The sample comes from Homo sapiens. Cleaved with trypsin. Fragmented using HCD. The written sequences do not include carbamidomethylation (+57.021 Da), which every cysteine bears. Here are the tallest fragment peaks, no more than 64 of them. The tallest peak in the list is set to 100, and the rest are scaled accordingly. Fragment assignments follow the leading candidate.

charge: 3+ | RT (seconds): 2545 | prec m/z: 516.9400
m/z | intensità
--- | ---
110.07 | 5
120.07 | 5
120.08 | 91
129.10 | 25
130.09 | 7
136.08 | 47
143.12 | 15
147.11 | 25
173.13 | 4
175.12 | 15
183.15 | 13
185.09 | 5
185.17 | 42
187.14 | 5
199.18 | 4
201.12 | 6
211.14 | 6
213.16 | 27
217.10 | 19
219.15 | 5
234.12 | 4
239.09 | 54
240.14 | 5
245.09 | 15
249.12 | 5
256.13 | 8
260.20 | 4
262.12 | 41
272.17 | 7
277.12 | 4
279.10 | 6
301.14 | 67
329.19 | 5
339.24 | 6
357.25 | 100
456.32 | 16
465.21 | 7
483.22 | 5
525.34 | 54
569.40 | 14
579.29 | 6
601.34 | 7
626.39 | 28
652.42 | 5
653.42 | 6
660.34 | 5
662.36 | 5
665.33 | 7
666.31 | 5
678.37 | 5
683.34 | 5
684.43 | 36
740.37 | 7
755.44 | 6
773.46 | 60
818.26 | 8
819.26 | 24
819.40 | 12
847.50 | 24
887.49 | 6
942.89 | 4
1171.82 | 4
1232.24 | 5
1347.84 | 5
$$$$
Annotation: 147.11 = y1 +K | 260.20 = y2 +L | 357.25 = y3 +P | 456.32 = y4 +V | 569.40 = y5 +L | 684.43 = y6 +D | 847.50 = y7 +Y | 129.10 = y1-18 | 130.09 = y1-17 | 339.24 = y3-18 | 240.14 = b2-18 | 185.09 = b3-18(2+) | 483.22 = b4-18 | 683.34 = b6-18 | 136.08 = Imm-Y
Ranking:
* EKENLSYDLVPLK picked at isotope +1 | 85%
* EKEN(deam)LSYDLVPLK | 5%
Modifications: none | Molecular formula: C70H114N16O23 | Monoisotopic mass: 1546.8243 Da | Explained intensity: 30% | Organism: Homo sapiens | Stretches of unproven order: E1-S6